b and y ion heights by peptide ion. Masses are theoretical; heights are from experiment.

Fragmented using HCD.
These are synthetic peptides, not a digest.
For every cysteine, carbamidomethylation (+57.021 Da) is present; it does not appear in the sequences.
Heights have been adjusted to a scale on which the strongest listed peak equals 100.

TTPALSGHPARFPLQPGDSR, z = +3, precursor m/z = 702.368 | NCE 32
203.103;23.0 (b2+)
262.151;69.1 (y2+)
371.193;13.0 (b4+)
484.277;5.2 (b5+)
508.762;3.9 (y9++)
531.252;13.0 (y5+)
670.857;67.0 (y12++)
739.387;15.2 (y13++)
767.897;34.5 (y14++)
811.413;61.8 (y15++)
867.955;31.5 (y16++)
869.448;6.7 (y8+)
903.474;33.2 (y17++)
922.476;5.7 (b18++)
952.000;100.0 (y18++)
1089.580;4.8 (b11+)

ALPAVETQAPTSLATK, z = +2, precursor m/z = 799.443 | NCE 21
147.113;0.6 (y1+)
185.128;0.6 (b2+)
248.160;1.7 (y2+)
282.181;1.0 (b3+)
319.198;2.8 (y3+)
353.218;3.3 (b4+)
432.282;0.6 (y4+)
452.287;6.9 (b5+)
519.314;0.5 (y5+)
581.329;4.1 (b6+)
623.338;0.3 (y12++)
682.377;2.9 (b7+)
707.383;100.0 (y14++)
717.414;11.9 (y7+)
763.925;0.5 (y15++)
788.451;11.1 (y8+)
810.436;5.5 (b8+)
881.473;7.0 (b9+)
916.510;5.0 (y9+)
1017.557;7.5 (y10+)
1079.573;0.2 (b11+)
1146.600;10.5 (y11+)
1245.668;2.8 (y12+)
1279.689;1.3 (b13+)
1316.706;0.8 (y13+)
1350.726;0.9 (b14+)
1413.758;1.3 (y14+)

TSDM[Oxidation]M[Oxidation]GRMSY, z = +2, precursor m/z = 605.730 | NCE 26
182.081;77.6 (y1+)
189.087;57.1 (b2+)
269.113;84.3 (y2+)
304.114;24.0 (b3+)
307.142;3.7 (y5++)
400.154;24.8 (y3+)
406.157;17.6 (b7++)
451.149;17.2 (b4+)
454.177;48.9 (y7++)
471.678;28.0 (b8++)
511.691;96.2 (y8++)
515.194;90.3 (b9++)
555.207;65.9 (y9++)
598.185;13.7 (b5+)
613.276;86.2 (y5+)
760.312;71.0 (y6+)
811.307;32.8 (b7+)
907.347;58.7 (y7+)
942.348;47.8 (b8+)
1022.374;100.0 (y8+)
1029.380;26.7 (b9+)
1109.406;23.9 (y9+)

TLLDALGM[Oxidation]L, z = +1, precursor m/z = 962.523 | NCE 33
215.139;100.0 (b2+)
279.137;51.8 (y2+)
328.223;19.2 (b3+)
336.159;52.5 (y3+)
443.250;51.7 (b4+)
449.243;25.0 (y4+)
514.287;75.6 (b5+)
520.280;10.1 (y5+)
627.371;12.3 (b6+)
635.307;4.7 (y6+)
684.393;23.5 (b7+)
748.391;4.0 (y7+)
831.428;3.0 (b8+)

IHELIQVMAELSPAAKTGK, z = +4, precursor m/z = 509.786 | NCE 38
147.113;13.5 (y1+)
204.134;6.6 (y2+)
251.150;36.7 (b2+)
303.684;4.1 (b5++)
305.182;16.7 (y3+)
336.706;49.9 (y7++)
367.713;7.9 (b6++)
380.193;70.3 (b3+)
433.277;16.4 (y4+)
436.764;6.3 (y9++)
493.277;87.5 (b4+)
501.285;5.2 (y10++)
504.314;19.5 (y5+)
536.803;13.4 (y11++)
575.351;20.4 (y6+)
602.324;5.0 (y12++)
606.361;55.1 (b5+)
672.404;100.0 (y7+)
734.420;42.4 (b6+)
759.436;53.7 (y8+)
833.488;19.9 (b7+)
872.520;20.0 (y9+)
1001.563;7.2 (y10+)
1072.600;6.6 (y11+)

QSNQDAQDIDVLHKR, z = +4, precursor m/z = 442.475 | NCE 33
175.119;61.6 (y1+)
216.098;26.5 (b2+)
220.640;16.1 (y3++)
277.182;16.1 (y4++)
294.184;2.6 (y7+++)
303.214;39.2 (y2+)
326.716;37.8 (y5++)
330.141;41.7 (b3+)
384.230;66.5 (y6++)
440.273;98.7 (y3+)
440.772;50.0 (y7++)
458.199;42.4 (b4+)
498.285;74.0 (y8++)
553.357;97.0 (y4+)
562.315;15.6 (y9++)
573.226;54.0 (b5+)
597.833;10.1 (y10++)
644.263;9.4 (b6+)
652.425;53.9 (y5+)
767.452;100.0 (y6+)
880.536;23.6 (y7+)
995.563;17.6 (y8+)

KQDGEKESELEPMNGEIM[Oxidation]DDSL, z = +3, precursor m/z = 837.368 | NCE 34
132.102;93.8 (y1+)
219.134;100.0 (y2+)
257.161;17.2 (b2+)
451.714;27.1 (b8++)
516.236;29.1 (b9++)
558.252;46.3 (b5+)
596.223;19.3 (y5+)
637.299;36.1 (b11++)
685.825;48.1 (b12++)
686.347;63.0 (b6+)
815.389;43.7 (b7+)
901.399;27.8 (b16++)
902.421;25.6 (b8+)
1031.459;28.0 (b18++)
1031.464;28.0 (b9+)
1144.548;30.4 (b10+)
1237.508;23.4 (y11+)
1273.591;63.1 (b11+)

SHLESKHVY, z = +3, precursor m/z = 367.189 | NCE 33
182.081;47.0 (y1+)
225.098;100.0 (b2+)
281.150;6.1 (y2+)
317.171;6.2 (y5++)
338.182;33.6 (b3+)
410.209;2.3 (b7++)
418.208;12.0 (y3+)
438.235;3.4 (y7++)
467.225;10.1 (b4+)
546.303;4.3 (y4+)
554.257;2.6 (b5+)
633.336;4.2 (y5+)
682.352;4.7 (b6+)
762.378;2.6 (y6+)

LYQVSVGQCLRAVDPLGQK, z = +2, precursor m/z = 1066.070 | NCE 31
147.113;3.8 (y1+)
277.155;10.2 (b2+)
332.193;20.2 (y3+)
405.213;28.6 (b3+)
504.282;4.3 (b4+)
542.330;100.0 (y5+)
657.357;11.3 (y6+)
814.433;4.9 (y15++)
863.967;5.3 (y16++)
927.996;7.6 (y17++)
1441.758;14.1 (y13+)
1540.826;3.0 (y14+)
1589.810;21.6 (b14+)

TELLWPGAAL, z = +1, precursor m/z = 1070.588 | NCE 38
132.102;4.3 (y1+)
203.139;9.6 (y2+)
231.098;100.0 (b2+)
274.176;3.0 (y3+)
331.198;4.2 (y4+)
344.182;75.0 (b3+)
428.250;50.4 (y5+)
457.266;4.6 (b4+)
614.330;4.2 (y6+)
643.345;5.9 (b5+)

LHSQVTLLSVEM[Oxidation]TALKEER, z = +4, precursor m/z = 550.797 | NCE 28
175.119;10.7 (y1+)
251.150;6.3 (b2+)
304.162;10.3 (y2+)
333.682;9.6 (b6++)
390.224;2.6 (b7++)
446.766;1.6 (b8++)
466.241;10.7 (b4+)
474.582;5.9 (y12+++)
497.255;5.6 (y8++)
561.299;6.8 (y4+)
561.777;32.6 (y9++)
565.309;14.4 (b5+)
604.338;2.7 (b11++)
611.311;29.4 (y10++)
654.827;100.0 (y11++)
666.357;22.9 (b6+)
674.383;9.2 (y5+)
711.369;48.6 (y12++)
745.420;3.1 (y6+)
767.911;11.8 (y13++)
779.441;31.5 (b7+)
846.468;6.8 (y7+)

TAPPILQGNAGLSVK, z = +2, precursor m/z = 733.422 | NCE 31
147.113;3.1 (y1+)
173.092;1.4 (b2+)
246.181;1.5 (y2+)
270.145;0.7 (b3+)
333.213;2.1 (y3+)
367.198;0.3 (b4+)
446.297;0.2 (y4+)
480.282;0.2 (b5+)
493.785;0.2 (y10++)
503.319;0.8 (y5+)
550.327;0.3 (y11++)
574.356;0.6 (y6+)
593.366;0.5 (b6+)
598.854;5.8 (y12++)
647.380;100.0 (y13++)
682.898;0.2 (y14++)
688.399;0.4 (y7+)
721.424;0.3 (b7+)
745.420;3.1 (y8+)
873.479;2.6 (y9+)
986.563;3.2 (y10+)
1099.647;1.0 (y11+)
1196.700;4.5 (y12+)
1293.753;1.2 (y13+)